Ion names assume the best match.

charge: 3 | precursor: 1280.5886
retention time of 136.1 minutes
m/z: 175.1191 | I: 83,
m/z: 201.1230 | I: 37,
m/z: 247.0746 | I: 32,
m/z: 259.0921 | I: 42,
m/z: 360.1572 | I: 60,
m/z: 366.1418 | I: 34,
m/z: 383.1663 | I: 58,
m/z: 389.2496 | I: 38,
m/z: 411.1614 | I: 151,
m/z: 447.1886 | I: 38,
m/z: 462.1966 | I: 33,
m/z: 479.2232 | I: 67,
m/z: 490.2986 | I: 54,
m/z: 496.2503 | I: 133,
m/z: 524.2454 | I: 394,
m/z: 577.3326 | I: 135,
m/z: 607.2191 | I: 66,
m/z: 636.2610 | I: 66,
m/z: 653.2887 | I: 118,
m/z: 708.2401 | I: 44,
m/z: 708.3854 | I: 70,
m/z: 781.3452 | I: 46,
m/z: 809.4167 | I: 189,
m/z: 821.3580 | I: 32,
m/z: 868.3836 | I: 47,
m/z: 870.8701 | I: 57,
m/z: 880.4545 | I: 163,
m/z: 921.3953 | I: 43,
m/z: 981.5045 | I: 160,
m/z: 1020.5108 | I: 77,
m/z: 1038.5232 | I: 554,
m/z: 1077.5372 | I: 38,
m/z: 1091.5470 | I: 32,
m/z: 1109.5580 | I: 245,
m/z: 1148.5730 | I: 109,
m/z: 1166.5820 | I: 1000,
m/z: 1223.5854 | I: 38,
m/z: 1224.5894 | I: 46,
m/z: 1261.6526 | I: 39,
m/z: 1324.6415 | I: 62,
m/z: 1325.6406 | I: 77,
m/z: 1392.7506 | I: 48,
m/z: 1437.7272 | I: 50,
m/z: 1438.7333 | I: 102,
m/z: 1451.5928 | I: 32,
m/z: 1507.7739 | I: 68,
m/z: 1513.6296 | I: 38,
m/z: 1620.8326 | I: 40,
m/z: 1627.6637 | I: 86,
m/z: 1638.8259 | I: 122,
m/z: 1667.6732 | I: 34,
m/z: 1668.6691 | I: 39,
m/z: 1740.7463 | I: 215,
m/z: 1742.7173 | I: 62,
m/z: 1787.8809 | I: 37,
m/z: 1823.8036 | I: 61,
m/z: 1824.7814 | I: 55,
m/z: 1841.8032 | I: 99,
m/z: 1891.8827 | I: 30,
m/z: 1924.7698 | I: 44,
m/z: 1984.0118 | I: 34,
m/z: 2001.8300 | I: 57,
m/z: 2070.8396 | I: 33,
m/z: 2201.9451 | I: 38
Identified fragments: 175.1191 -> y1, 201.1230 -> int(SI), 247.0746 -> int(MD), 360.1572 -> int(IMD), 383.1663 -> a4, 389.2496 -> y3, 411.1614 -> b4, 447.1886 -> int(SIMD), 490.2986 -> y4, 496.2503 -> a5, 524.2454 -> b5, 577.3326 -> y5, 636.2610 -> b6-NH3, 653.2887 -> b6, 781.3452 -> b7, 809.4167 -> y7, 868.3836 -> b8, 870.8701 -> b15 2+, 880.4545 -> y8, 921.3953 -> b16 2+, 981.5045 -> y9, 1020.5108 -> y10-H2O, 1038.5232 -> y10, 1091.5470 -> y11-H2O, 1109.5580 -> y11, 1148.5730 -> y12-H2O, 1166.5820 -> y12, 1261.6526 -> y13-H2O, 1392.7506 -> y14, 1507.7739 -> y15, 1513.6296 -> b13, 1627.6637 -> b14, 1638.8259 -> y16, 1740.7463 -> b15, 1823.8036 -> b16-H2O, 1824.7814 -> b16-NH3, 1841.8032 -> b16, 2001.8300 -> b17, 2070.8396 -> b18-H2O, 2201.9451 -> b19
Assignment: (-17.03)-QANNIEQSEYSHENLTC(+57.02)SIMDLIGAGTATMSTTLR 99%
Chemical formula: C158H255N45O60S3 | Calculated monoisotopic mass: 3838.7448 Da | Precursor neutral mass: 3838.744 Da

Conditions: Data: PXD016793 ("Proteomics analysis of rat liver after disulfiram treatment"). The sample was prepared from Rattus norvegicus. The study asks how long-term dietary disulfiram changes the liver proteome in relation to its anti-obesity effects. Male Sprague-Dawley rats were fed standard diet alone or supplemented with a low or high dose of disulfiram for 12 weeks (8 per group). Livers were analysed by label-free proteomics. The peptides come from proteins digested with trypsin. For these measurements the instrument was Q Exactive and fragmentation was done by HCD.